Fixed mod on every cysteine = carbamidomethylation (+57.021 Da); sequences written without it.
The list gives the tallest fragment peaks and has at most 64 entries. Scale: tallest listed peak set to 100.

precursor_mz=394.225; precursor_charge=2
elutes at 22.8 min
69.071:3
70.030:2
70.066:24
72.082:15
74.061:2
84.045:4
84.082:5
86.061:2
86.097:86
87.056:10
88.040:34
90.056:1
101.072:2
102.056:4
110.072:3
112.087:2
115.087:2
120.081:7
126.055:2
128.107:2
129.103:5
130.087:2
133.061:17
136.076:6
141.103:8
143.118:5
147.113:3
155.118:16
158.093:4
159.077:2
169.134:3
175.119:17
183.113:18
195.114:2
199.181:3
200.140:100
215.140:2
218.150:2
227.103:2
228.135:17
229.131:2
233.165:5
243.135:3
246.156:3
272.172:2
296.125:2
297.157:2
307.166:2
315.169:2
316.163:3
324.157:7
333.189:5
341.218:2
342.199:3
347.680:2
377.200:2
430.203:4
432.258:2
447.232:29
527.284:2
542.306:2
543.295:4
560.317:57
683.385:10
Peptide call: NILNSAR
Estimated probability: 98%
Close rivals: nothing close
Modified residues: none; Molecular formula: C32H58N12O11; Calculated mass: 786.4348 Da; Explained intensity: 59%; Residues the ladder does not order: N1-I2
Fragment assignments: 86.097 [L/I immonium], 87.056 [a1], 112.087 [R-17 immonium], 158.093 [y1-17], 159.077 [internal-SA], 175.119 [y1], 200.140 [a2], 228.135 [b2], 229.131 [y2-17], 246.156 [y2], 297.157 [internal-LNS-18], 315.169 [internal-LNS], 316.163 [y3-17], 333.189 [y3], 341.218 [b3], 430.203 [y4-17], 447.232 [y4], 542.306 [y5-18], 543.295 [y5-17], 560.317 [y5]

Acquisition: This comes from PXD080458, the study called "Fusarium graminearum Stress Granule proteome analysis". Organism of origin: Fusarium graminearum. Sample details: extract: stress granule-enriched fraction. The digestion used trypsin. Data acquired on Q Exactive.